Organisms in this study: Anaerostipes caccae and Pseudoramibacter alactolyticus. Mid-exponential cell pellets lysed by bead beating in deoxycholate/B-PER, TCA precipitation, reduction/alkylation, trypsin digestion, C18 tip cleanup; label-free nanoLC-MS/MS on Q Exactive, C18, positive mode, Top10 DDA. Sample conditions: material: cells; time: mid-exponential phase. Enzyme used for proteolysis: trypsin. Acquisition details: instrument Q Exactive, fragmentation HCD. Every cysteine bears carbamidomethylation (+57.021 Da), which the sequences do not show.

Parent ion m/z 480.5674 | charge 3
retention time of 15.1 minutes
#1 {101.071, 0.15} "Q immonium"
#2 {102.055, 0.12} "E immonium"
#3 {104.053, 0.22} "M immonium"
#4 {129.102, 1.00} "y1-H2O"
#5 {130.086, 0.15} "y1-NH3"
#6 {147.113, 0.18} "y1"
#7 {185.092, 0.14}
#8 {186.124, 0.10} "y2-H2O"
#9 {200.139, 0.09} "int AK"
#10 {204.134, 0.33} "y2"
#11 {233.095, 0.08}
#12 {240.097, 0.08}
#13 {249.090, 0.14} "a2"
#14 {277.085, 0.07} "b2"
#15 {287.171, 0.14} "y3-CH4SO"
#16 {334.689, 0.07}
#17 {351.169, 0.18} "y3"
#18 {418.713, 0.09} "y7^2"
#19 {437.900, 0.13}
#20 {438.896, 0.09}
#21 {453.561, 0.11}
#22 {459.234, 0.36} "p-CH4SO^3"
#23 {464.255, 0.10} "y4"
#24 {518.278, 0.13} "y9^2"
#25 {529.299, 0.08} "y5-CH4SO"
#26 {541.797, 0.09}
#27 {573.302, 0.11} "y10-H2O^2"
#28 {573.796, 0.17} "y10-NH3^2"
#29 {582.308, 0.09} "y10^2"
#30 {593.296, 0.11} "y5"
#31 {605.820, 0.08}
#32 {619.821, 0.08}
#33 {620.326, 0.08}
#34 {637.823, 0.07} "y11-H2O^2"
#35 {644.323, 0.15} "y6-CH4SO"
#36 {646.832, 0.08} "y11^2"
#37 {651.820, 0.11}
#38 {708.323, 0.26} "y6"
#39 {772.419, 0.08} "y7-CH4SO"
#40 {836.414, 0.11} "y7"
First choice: M[+15.9949]EQAKKDEIM[+15.9949]GK
Confidence in the match: 99%
Not ruled out: -
Modifications: oxidation on M1 and oxidation on M10
Chemical formula: C58H102N16O22S2
Error: +0.5 ppm
Explained intensity: 81%
Source protein: 3-hydroxybutyryl-CoA dehydrogenase (HMP0721_1665, E6MHW0)
Residues the ladder does not order: A4-K5